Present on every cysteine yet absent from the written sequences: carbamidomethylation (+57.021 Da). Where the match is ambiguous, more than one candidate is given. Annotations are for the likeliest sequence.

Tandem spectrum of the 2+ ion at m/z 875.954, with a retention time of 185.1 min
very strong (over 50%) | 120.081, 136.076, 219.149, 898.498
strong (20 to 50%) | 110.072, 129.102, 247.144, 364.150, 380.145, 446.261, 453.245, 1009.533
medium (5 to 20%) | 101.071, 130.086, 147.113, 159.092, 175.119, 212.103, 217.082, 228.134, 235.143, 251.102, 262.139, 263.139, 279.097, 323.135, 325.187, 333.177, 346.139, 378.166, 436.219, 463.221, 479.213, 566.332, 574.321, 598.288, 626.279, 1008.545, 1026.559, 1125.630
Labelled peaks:
  147.113 y1+ +K
  262.139 y2+ +D
  333.177 y3+ +A
  446.261 y4+ +L
  574.321 y5+ +Q
  898.498 y8+ +PNL
  1026.559 y9+ +Q
  1125.630 y10+ +V
  247.144 b2+ +VF
  463.221 b4+ +TD
  626.279 b5+ +Y
  129.102 y1-H2O+
  130.086 y1-NH3+
  1008.545 y9-H2O+
  1009.533 y9-NH3+
  219.149 a2+
  598.288 a5+
  212.103 int(PN)
  217.082 int(TD)
  228.134 int(VQ)
  235.143 int(YV-CO)
  251.102 int(DY-CO)
  263.139 int(YV)
  279.097 int(DY)
  325.187 int(VQP)
  346.139 int(FTD-H2O)
  364.150 int(FTD)
  378.166 int(DYV)
  380.145 int(TDY)
  453.245 int(QPNL)
  479.213 int(TDYV)
  566.332 int(PNLQL)
  101.071 Imm-Q
  120.081 Imm-F
  136.076 Imm-Y
Top candidate: VFTDYVQPNLQLADK
ID confidence: almost certain
Mods: none | Elemental formula: C80H123N19O25 | Monoisotopic mass: 1749.8938 Da | Explained intensity: 90% | Cleavages seen: 10 of 14 | Taxon: Bordetella bronchiseptica | Observed mass: 1749.893 Da

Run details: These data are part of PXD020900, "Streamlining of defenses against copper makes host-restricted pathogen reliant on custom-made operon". The origin of the sample is Bordetella bronchiseptica. Conditions of this sample: material: cells; medium: Stainer-Scholte medium. Enzymatic digestion was performed using trypsin. Which instrument? Q Exactive.